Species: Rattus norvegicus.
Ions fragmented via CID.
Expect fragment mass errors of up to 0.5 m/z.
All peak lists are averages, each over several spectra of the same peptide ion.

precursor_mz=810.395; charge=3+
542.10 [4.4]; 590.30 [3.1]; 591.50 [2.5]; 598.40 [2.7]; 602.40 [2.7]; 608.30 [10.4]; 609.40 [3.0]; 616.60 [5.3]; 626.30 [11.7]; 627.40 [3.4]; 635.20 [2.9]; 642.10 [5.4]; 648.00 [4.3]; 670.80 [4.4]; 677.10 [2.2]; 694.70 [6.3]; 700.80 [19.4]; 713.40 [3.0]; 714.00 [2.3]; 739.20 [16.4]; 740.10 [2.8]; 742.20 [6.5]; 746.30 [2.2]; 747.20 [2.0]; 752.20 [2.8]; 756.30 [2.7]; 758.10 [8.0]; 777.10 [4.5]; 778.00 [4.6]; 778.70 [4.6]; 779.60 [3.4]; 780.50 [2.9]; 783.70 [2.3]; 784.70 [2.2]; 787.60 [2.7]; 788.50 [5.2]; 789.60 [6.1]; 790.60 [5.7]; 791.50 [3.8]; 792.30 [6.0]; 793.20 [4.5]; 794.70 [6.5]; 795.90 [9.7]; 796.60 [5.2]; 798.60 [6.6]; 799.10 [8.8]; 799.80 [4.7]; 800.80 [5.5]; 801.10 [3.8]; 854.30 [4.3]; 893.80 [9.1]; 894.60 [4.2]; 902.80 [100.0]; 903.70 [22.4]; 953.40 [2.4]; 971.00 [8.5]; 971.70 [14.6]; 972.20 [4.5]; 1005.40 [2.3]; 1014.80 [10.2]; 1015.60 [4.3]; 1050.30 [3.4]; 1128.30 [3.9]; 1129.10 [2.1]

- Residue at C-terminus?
  Arginine, R.

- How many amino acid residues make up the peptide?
  Residue count: 23.

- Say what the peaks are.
  * 608.30 = b7-H2O
* 609.40 = b7-H2O isotope
* 626.30 = b7
* 700.80 = y19 3+
* 739.20 = y13 2+
* 758.10 = y21 3+
* 902.80 = y16 2+
* 953.40 = b10
* 971.00 = y17 2+
* 1014.80 = y18 2+

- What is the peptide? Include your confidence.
  TGGDASHPTEHASVPRPSSHFVR
Reliability: 99%

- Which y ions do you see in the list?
  y13, y16, y17, y18, y19 and y21.

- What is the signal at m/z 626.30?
  The ion b7 gives the peak at m/z 626.30; it corresponds to the first 7 residues (TGGDASH), charge 1+.

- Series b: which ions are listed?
  b7 and b10.